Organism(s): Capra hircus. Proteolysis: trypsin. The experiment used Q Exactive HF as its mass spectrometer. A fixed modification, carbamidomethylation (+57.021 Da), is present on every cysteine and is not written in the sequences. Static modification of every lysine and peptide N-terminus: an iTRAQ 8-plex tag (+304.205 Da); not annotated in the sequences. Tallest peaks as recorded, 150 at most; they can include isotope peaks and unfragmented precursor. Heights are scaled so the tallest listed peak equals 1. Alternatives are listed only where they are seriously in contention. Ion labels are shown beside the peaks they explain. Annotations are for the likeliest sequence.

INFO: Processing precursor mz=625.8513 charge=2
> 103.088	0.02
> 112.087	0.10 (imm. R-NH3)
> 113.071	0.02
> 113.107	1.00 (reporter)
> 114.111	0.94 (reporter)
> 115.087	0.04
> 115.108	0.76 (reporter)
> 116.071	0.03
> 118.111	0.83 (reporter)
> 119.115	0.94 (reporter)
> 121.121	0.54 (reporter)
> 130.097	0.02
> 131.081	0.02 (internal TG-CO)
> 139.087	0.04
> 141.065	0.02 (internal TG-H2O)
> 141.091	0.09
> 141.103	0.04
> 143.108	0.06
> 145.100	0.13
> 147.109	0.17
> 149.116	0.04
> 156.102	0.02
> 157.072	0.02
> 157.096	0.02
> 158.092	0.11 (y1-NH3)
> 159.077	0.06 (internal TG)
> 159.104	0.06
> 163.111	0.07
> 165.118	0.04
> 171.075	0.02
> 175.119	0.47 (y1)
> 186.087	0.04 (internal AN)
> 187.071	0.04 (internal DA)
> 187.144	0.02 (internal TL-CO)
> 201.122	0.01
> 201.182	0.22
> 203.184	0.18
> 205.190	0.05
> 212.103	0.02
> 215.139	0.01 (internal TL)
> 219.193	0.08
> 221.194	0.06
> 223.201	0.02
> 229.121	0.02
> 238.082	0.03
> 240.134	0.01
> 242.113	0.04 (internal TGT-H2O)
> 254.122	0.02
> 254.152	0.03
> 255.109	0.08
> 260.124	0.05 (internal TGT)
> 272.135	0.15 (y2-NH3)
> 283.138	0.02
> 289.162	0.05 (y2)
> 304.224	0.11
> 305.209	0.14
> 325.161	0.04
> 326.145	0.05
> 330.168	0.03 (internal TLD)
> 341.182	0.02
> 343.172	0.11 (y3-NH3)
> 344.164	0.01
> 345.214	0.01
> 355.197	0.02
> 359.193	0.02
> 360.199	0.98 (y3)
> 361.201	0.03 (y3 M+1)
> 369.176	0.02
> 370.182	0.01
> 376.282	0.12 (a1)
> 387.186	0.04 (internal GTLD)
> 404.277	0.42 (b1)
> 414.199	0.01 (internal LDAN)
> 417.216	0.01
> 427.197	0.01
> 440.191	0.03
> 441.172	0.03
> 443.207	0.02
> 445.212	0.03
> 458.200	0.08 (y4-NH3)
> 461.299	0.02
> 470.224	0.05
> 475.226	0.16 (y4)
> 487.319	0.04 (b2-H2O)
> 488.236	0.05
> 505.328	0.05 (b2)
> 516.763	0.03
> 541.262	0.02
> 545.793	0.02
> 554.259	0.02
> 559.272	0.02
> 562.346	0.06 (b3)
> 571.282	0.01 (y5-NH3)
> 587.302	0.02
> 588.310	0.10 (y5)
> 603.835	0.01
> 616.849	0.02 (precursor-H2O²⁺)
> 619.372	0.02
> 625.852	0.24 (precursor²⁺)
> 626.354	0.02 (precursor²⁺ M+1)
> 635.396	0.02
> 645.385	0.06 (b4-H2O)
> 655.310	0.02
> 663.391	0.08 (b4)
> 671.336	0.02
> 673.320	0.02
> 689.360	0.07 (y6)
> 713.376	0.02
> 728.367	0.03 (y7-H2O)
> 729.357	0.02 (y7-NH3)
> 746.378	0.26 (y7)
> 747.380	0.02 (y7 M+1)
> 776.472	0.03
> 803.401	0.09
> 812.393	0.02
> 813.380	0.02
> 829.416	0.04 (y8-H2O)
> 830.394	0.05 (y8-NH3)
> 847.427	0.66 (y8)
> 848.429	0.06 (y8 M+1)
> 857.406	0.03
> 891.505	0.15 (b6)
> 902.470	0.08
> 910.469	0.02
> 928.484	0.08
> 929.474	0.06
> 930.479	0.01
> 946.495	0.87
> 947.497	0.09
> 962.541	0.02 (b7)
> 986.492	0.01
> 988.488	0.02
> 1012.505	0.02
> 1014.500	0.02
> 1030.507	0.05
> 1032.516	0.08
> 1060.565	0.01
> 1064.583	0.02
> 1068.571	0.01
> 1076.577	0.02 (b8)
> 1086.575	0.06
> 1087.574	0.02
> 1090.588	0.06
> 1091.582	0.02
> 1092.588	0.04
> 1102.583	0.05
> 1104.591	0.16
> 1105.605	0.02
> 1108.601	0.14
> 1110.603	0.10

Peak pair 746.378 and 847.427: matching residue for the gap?
The gap is 101.049, which matches threonine (T), residue mass 101.048.

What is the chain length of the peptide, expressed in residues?
Residue count: 9.

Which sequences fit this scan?
VTGTLDANR (99%)

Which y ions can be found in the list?
y1, y2, y3, y4, y5, y6, y7 and y8.

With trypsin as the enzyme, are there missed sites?
Zero.